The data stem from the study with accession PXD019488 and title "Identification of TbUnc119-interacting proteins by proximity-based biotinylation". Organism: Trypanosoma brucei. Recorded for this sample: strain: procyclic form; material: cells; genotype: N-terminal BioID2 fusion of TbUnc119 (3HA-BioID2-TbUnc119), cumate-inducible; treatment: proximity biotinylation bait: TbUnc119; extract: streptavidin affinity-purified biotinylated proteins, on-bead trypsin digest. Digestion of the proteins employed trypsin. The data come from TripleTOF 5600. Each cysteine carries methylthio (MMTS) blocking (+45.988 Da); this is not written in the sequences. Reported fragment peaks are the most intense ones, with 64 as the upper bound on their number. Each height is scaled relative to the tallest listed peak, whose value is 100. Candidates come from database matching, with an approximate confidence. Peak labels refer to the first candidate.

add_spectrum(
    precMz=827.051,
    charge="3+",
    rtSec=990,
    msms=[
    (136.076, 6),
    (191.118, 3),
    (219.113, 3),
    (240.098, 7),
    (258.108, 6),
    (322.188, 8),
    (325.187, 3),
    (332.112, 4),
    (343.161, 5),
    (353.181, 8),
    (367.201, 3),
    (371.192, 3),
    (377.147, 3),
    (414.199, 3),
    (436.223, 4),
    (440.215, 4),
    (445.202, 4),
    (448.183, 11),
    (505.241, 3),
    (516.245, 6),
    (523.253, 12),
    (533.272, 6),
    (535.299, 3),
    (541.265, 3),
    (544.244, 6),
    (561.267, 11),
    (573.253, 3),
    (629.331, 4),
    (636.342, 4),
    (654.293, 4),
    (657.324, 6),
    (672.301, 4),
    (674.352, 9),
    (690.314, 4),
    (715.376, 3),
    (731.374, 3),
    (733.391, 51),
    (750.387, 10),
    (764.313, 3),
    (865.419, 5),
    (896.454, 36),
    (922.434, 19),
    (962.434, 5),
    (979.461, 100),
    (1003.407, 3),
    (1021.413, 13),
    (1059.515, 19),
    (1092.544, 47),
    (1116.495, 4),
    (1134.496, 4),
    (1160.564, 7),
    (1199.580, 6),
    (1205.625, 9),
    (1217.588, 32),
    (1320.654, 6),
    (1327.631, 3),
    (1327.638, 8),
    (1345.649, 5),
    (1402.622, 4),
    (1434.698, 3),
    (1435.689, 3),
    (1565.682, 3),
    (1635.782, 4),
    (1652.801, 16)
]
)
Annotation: y7 733.391 | y8 896.454 | y11 1217.588 | y9 1059.515 | b9 1021.413 | y5 523.253 | b3-H2O 353.181 | y12-H2O 1327.638 | b2-H2O 240.098 | y10 1160.564 | y11-H2O 1199.580 | immonium Y 136.076 | b2 258.108 | y12 1345.649 | b13-H2O 1402.622 | y4 436.223 | y6 636.342 | b4-H2O 440.215 | int(TDD) 332.112 | b10-H2O 1116.495 | b6 690.314 | b10 1134.496 | b6-H2O 672.301 | int(SGMT) 377.147 | y7-H2O 715.376 | b5-H2O 541.265 | int(DLQG) 414.199 | b3 371.192 | b14-H2O 1565.682 | y7(2+) 367.201 | y5-H2O 505.241 | b9-H2O 1003.407
Interpretation: EQLSTMTDDLQGTYYPLSGMTK
Assignment confidence: almost certain
Matched intensity: 46%; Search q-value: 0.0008; Neutral mass: 2478.131 Da